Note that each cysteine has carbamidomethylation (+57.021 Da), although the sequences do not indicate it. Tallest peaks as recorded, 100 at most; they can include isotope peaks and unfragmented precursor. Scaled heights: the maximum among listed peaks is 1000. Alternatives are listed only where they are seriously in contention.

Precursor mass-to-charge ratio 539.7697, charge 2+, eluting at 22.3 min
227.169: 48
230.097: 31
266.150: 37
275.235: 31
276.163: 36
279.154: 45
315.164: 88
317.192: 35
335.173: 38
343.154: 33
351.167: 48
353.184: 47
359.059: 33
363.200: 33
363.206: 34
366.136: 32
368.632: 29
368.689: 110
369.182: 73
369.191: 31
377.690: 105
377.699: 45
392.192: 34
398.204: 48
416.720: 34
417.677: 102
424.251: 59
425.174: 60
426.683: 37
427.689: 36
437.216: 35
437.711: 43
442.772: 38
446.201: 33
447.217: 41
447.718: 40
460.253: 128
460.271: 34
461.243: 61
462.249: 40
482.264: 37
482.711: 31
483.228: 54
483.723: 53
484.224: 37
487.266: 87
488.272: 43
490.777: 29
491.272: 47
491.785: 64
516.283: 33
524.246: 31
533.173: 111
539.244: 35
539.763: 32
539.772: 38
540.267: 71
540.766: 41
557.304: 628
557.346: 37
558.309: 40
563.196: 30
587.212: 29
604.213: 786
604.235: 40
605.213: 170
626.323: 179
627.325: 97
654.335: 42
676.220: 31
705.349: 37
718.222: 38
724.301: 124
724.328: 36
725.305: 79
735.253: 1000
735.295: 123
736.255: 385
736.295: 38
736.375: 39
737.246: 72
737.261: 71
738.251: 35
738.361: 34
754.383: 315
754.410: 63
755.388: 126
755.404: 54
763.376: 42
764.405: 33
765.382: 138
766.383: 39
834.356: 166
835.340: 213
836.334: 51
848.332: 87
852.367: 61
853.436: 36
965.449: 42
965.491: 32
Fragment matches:
276.163 → y2
363.200 → y3
460.253 → y4
557.304 → y5
279.154 → y5^2
724.301 → y6
852.367 → y7
426.683 → y7^2
965.449 → y8
483.228 → y8^2
626.323 → y6-98
754.383 → y7-98
834.356 → y7-18
835.340 → y7-17
377.699 → y7-98^2
417.677 → y7-18^2
424.251 → b4-98
490.777 → p-98^2
539.772 → p^2
558.309 → y5 13C
627.325 → y6-98 13C
725.305 → y6 13C
755.388 → y7-98 13C
Rank 1: LLQS(ph)PPSTR
Match probability: 0.99
Mods: phosphorylation on S4
Matched intensity: 31%
Backbone bonds with an ion: 7 of 8
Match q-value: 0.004
From protein: Angiomotin (AMOT, Q4VCS5)
Position in protein: 322-330
Taxon: Homo sapiens
Neutral mass: 1077.525 Da
Termini: one end was not made by the enzyme
Order not fixed by the main ion series: T8-R9

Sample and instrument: Sample from Homo sapiens. The sample: strain: HEK293T; material: cell lysate; extract: TiO2 phosphopeptide enrichment. The digestion used trypsin.